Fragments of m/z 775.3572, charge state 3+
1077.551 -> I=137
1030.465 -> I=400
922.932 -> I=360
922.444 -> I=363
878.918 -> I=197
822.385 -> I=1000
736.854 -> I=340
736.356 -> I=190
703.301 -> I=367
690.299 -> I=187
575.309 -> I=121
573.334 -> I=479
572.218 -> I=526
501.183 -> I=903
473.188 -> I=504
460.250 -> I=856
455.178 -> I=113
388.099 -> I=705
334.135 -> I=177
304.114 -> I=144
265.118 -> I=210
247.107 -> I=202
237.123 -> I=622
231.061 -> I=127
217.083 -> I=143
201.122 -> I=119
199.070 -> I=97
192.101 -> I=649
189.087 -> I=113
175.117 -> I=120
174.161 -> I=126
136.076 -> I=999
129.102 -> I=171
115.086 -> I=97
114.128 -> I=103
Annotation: 175.117 -> y1 +R | 460.250 -> y4 +PTS | 573.334 -> y5 +L | 736.356 -> y13++ | 822.385 -> y15++ +GD | 878.918 -> y16++ +L | 922.444 -> y17++ +S | 1030.465 -> y19++ +SE | 265.118 -> b2 +YT | 247.107 -> b2-H2O | 334.135 -> b3-H2O | 237.123 -> a2 | 189.087 -> internal-TS | 199.070 -> internal-SE-H2O | 201.122 -> internal-SL | 217.083 -> internal-SE | 304.114 -> internal-SES | 136.076 -> Y immonium
Top candidate: YTSESLGDYC[Carbamidomethyl]AGPNHVLPTSR
Confidence: very likely, 90%
PTMs: carbamidomethylation on C10
Elemental formula: C99H150N28O35S
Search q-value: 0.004
Observed mass: 2323.050 Da

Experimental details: The protease here was trypsin. Mass spectrometer: Q Exactive HF. Fragmentation method: HCD.